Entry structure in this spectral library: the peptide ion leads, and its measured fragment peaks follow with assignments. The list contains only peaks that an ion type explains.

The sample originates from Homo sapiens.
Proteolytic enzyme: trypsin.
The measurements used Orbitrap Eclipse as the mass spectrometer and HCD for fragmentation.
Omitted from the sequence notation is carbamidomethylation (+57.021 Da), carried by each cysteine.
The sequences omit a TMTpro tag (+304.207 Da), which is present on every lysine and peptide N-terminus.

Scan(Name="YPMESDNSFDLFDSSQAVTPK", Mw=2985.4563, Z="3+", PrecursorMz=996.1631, mzs=np.array([120.081, 198.087, 200.103, 201.123, 202.082, 203.066, 207.113, 216.098, 235.108, 263.103, 272.161, 287.135, 305.215, 350.134, 358.143, 440.283, 451.320, 468.278, 548.373, 560.201, 565.332, 631.410, 649.421, 696.371, 748.490, 797.420, 819.524, 825.413, 912.447, 1027.472, 1490.646]), intensities=np.array([220, 50, 59, 90, 67, 52, 65, 52, 50, 105, 47, 48, 268, 88, 61, 247, 313, 999, 978, 86, 50, 49, 294, 258, 129, 57, 77, 243, 99, 133, 121]), assignment=["imm(F)", "int SQ-18", "int QA", "int VT", "int NS", "int SD", "int SF-28", "int SQ", "int SF", "int FD", "int AVT", "int SQA", "intact tag", "int SFD", "int PME", "a1", "y1", "b1", "y2", "int PMESD", "b2", "y3-18", "y3", "b3", "y4", "y12-18^2+", "y5", "b4", "b5", "b6", "b10"])
Chance of being right: 99%

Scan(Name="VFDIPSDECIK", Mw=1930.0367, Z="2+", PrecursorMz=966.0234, mzs=np.array([263.101, 290.078, 300.117, 305.213, 376.286, 404.281, 429.159, 451.318, 551.349, 564.401, 589.190, 666.375, 702.274, 724.431, 751.464, 779.459, 835.466, 853.473, 968.502, 1055.531, 1078.571, 1152.583, 1265.668, 1367.641, 1380.694, 1480.728, 1527.761]), intensities=np.array([19, 15, 37, 196, 222, 380, 43, 287, 79, 95, 43, 999, 36, 86, 59, 324, 20, 124, 45, 37, 50, 445, 94, 40, 20, 23, 70]), assignment=["int FD", "int EC", "int PSD", "intact tag", "a1", "b1", "int PSDE", "y1", "b2", "y2", "int PSDEC", "b3", "int PSDECI", "y3", "a4", "b4", "y4-18", "y4", "y5", "y6", "b7", "y7", "y8", "b9", "y9", "b10", "y10"])
Chance of being right: 99%